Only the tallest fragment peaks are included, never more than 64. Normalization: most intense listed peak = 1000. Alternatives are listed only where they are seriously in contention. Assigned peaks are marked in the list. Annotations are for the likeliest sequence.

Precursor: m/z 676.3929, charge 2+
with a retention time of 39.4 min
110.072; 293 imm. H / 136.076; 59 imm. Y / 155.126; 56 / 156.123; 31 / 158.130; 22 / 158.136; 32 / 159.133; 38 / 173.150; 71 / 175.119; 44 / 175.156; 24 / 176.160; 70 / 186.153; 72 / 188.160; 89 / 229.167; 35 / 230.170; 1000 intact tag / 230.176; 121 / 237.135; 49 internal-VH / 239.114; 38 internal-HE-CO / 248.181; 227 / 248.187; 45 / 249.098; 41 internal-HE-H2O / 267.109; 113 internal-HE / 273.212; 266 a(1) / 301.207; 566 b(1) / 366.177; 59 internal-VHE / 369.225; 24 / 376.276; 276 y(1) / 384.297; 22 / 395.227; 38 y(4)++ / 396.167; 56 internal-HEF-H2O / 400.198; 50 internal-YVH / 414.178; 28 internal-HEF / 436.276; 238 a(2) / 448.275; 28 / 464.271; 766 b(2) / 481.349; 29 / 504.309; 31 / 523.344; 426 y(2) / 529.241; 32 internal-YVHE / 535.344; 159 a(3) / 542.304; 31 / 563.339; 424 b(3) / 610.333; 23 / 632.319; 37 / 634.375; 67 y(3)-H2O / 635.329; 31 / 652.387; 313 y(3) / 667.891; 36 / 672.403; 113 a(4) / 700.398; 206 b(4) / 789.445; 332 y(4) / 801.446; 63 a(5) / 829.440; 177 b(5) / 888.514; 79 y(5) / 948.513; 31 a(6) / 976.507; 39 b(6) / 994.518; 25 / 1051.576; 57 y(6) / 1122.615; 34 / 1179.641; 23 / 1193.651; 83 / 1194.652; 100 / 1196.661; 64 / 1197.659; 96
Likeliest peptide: (tmt)-AYVHEFK(tmt) (0.99)
Modifications: a TMT 6/10/11-plex tag on the N-terminus and a TMT 6/10/11-plex tag on K7; Molecular formula: C59[13C]8H100N12[15N]2O15; Calculated monoisotopic mass: 1350.7702 Da; Precursor mass error: +0.8 ppm; Explained intensity: 79%; Backbone bonds with an ion: 6 of 6; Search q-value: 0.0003; Protein's organism: Homo sapiens; Precursor neutral mass: 1350.771 Da

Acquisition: The specimen is from Homo sapiens. Protein digestion was performed with trypsin. The instrument was Q Exactive HF, and the fragmentation method was HCD.